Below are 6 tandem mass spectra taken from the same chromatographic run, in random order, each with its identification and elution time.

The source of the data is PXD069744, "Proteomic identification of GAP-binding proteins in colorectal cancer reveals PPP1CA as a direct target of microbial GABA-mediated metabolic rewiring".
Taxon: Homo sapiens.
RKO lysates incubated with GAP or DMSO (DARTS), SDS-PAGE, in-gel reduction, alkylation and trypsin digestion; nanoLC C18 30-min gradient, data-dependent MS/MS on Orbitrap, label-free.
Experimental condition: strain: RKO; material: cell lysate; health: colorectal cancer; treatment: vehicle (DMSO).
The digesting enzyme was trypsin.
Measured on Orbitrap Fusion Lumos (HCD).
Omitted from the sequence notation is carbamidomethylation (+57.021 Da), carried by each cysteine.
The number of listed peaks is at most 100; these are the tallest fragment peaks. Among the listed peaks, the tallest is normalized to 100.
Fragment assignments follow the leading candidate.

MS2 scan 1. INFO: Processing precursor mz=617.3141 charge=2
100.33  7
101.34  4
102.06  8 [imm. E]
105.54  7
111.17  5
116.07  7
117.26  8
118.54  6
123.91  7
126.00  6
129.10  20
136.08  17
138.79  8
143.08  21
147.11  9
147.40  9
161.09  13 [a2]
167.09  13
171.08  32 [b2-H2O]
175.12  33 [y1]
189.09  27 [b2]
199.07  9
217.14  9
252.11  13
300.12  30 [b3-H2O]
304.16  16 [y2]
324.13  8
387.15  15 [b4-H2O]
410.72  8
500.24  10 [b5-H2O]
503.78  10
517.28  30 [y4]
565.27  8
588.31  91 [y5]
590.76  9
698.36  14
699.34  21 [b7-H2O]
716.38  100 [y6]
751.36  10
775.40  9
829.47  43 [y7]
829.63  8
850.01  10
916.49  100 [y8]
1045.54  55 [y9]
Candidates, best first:
#1 STESLQANVQ(+0.98)R 95%
Eluted at 34.0 min

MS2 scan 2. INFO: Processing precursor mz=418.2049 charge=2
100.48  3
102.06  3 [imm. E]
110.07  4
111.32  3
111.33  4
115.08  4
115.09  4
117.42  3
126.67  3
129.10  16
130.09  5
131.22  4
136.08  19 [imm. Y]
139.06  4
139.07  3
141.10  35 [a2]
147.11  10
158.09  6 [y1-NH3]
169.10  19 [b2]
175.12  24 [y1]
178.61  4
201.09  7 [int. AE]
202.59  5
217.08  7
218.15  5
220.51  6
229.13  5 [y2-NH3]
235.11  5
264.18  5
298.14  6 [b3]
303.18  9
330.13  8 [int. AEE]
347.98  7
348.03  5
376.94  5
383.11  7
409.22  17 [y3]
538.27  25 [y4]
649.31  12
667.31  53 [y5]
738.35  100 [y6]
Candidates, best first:
#1 PAEEYAR 99%
Eluted at 16.6 min

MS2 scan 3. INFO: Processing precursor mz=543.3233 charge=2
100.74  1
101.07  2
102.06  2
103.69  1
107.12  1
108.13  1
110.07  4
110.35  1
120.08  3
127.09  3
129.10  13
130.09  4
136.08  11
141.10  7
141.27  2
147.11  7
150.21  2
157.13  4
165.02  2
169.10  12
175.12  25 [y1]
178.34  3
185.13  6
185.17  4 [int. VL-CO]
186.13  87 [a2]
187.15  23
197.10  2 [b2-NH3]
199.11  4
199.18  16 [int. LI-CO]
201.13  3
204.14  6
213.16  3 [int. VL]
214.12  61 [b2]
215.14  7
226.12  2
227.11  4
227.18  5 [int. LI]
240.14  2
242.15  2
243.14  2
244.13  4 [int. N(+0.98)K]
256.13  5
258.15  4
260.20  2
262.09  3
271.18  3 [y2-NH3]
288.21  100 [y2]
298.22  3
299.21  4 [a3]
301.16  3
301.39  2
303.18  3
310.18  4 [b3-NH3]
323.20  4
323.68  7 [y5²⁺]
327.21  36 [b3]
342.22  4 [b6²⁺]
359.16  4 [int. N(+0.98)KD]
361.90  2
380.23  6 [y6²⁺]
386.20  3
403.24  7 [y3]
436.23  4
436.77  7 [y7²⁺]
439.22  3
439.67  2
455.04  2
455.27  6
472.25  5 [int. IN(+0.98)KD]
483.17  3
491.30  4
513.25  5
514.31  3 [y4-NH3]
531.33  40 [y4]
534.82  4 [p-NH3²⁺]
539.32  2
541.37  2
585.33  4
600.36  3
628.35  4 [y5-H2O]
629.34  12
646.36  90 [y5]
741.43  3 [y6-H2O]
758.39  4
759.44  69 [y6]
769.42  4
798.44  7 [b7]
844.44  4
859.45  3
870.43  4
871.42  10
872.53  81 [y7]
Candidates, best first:
#1 NVLIN(+0.98)KDIR 99%
Eluted at 42.7 min

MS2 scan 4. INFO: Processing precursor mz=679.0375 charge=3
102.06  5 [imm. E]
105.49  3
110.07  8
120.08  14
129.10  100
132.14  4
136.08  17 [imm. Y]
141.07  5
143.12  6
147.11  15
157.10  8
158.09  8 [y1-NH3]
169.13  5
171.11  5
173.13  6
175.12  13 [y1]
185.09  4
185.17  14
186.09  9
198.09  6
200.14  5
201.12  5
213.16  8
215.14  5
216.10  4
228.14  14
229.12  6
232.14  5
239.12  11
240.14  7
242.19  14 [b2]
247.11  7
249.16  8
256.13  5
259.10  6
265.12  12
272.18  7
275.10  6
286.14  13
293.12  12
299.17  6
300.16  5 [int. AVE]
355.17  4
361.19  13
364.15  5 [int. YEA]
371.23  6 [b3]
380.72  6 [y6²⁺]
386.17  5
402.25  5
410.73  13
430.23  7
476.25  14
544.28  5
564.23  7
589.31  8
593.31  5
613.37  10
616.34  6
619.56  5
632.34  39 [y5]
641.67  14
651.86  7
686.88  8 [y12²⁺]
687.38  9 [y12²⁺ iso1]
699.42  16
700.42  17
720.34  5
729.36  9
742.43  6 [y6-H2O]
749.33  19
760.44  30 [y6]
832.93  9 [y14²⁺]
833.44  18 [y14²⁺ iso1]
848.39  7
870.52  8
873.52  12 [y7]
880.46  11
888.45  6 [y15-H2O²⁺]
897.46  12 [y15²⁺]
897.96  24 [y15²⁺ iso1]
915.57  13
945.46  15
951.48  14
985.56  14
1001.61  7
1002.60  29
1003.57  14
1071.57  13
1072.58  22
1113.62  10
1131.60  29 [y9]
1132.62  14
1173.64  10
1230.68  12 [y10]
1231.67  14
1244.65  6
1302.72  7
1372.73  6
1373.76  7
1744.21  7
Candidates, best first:
#1 LKEYEAAVEQ(+0.98)LKSEQIR 95%
Eluted at 54.8 min

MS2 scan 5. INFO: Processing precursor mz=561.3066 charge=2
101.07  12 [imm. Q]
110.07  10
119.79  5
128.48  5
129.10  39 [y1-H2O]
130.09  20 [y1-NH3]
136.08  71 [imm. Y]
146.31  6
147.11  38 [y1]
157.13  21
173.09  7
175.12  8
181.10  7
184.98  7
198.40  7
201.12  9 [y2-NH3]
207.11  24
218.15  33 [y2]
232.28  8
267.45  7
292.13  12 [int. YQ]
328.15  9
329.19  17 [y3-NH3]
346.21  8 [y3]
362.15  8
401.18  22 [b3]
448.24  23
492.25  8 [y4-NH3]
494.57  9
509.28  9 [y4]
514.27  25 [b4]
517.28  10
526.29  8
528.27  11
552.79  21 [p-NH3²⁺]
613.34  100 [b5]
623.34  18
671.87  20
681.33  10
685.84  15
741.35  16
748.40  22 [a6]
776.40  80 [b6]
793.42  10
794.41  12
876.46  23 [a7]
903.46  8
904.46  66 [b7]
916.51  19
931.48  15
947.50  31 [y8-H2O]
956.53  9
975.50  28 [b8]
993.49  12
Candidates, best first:
#1 REDLVYQAK 99%
Eluted at 25.7 min

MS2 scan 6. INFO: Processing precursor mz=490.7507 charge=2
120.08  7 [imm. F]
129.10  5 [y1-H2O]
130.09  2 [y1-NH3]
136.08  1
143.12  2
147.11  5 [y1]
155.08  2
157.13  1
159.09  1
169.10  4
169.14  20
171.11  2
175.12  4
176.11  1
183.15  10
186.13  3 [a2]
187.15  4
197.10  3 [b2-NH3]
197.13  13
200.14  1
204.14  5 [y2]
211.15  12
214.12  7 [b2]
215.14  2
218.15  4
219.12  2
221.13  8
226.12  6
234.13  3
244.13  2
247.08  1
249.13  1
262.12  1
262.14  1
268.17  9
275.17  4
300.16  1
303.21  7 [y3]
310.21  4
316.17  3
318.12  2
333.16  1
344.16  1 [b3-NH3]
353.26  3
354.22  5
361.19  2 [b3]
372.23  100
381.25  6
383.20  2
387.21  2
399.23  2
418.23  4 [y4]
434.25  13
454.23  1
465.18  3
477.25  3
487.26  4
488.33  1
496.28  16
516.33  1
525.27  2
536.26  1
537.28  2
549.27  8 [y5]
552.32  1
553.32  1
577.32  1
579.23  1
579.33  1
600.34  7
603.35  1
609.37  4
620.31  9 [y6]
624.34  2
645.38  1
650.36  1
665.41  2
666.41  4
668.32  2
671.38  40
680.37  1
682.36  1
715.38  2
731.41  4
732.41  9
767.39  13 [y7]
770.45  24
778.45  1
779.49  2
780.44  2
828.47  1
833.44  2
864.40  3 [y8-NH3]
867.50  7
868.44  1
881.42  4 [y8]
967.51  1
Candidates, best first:
#1 VNFAMN(+0.98)VGK 99%
Eluted at 51.6 min